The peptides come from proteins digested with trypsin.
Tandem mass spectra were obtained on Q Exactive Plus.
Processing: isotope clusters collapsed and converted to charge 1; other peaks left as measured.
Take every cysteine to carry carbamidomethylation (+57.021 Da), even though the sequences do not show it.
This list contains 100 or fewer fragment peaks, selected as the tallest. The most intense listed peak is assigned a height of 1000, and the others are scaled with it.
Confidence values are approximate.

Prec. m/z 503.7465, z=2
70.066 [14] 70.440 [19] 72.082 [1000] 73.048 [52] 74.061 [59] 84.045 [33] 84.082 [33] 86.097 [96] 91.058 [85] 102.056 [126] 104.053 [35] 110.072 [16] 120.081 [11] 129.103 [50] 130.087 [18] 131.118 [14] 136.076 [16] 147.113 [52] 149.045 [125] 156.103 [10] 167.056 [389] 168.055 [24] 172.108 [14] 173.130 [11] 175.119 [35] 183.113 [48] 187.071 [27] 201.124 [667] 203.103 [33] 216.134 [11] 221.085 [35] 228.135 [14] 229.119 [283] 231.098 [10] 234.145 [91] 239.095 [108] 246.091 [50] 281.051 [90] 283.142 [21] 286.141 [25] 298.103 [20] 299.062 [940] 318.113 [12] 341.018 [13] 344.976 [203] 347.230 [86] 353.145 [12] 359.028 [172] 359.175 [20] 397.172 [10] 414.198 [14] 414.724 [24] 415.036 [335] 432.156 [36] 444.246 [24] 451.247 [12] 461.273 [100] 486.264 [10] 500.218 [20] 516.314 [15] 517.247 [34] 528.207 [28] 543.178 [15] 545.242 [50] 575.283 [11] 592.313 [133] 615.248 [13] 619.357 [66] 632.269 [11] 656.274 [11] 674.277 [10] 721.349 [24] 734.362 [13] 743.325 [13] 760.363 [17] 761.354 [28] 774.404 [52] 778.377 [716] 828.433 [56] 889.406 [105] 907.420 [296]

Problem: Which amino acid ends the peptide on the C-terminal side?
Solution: That is lysine (K).

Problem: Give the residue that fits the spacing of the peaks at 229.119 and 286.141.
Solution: Taking the difference yields 57.022, in agreement with glycine (G), residue mass 57.021.

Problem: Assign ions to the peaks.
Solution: 72.082 [imm V], 778.377 [y7], 201.124 [a2], 907.420 [y8], 229.119 [b2], 592.313 [y5], 102.056 [imm E], 889.406 [y8-18], 461.273 [y4], 86.097 [imm L/I], 234.145 [y2], 347.230 [y3], 147.113 [y1], 246.091 [internal MN], 129.103 [y1-18], 432.156 [internal GEMN], 104.053 [imm M], 84.082 [imm K-17], 84.045 [imm E-18], 761.354 [y7-17], 187.071 [internal EG], 286.141 [b3], 721.349 [y6], 444.246 [y4-17], 359.175 [internal MNL], 130.087 [y1-17], 760.363 [y7-18], 228.135 [internal NL], 318.113 [internal GEM], 216.134 [y2-18], 575.283 [y5-17], 397.172 [b4-18]

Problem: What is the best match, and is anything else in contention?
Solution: {"VEGEMNLSK": "99%"}

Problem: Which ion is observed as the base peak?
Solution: m/z 72.082 is due to imm V, that is, the immonium ion of valine.

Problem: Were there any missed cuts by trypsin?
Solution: None present.

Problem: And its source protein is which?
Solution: RNA chaperone ProQ (proQ, A0ABD0BR87), residues 46 to 54.